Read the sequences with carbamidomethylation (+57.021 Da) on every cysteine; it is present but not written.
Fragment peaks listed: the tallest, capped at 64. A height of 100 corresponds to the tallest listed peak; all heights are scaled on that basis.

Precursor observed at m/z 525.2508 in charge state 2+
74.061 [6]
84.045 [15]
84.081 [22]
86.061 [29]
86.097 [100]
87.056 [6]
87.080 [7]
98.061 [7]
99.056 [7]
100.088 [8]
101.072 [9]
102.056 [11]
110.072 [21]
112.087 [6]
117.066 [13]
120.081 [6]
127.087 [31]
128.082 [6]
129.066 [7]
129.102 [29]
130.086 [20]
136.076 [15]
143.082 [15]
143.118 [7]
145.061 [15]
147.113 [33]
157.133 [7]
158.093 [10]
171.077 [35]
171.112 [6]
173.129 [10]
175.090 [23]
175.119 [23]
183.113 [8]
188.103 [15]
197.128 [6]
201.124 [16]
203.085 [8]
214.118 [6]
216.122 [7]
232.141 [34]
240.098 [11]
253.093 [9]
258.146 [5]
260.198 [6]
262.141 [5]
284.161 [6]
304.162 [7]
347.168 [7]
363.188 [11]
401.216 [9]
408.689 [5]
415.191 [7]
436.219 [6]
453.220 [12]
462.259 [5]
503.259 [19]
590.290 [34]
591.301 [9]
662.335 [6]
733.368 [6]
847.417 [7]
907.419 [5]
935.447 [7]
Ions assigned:
| m/z | ion |
|---|---|
| 147.11 | y1 +K |
| 262.14 | y2 +D |
| 363.19 | y3 +T |
| 462.26 | y4 +V |
| 591.30 | y5 +E |
| 662.34 | y6 +A |
| 733.37 | y7 +A |
| 847.42 | y8 +N |
| 203.09 | b2 +AM |
| 129.10 | y1-H2O |
| 130.09 | y1-NH3 |
| 175.09 | a2 |
| 74.06 | imm T |
| 84.05 | imm E-H2O |
| 84.08 | imm K-NH3 |
| 87.06 | imm N |
| 102.06 | imm E |
Peptide candidates: {"AMNAAEVTDK": "confident"}
Modifications: none
Molecular formula: C42H72N12O17S
Calculated monoisotopic mass: 1048.4859 Da
Matched intensity: 26%
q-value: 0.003
Protein match: ADP-ribosylation factor 1-like 2 (arf-1, Q10943)
Residues: 133-142
Organism: Caenorhabditis elegans
Termini: one end was not made by the enzyme
Stretches of unproven order: A1-M2

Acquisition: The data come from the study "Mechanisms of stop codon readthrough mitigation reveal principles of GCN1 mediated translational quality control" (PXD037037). The study covers Caenorhabditis elegans and Homo sapiens. The peptides come from proteins digested with trypsin. The mass spectrometer used was Q Exactive HF, with HCD as the fragmentation method.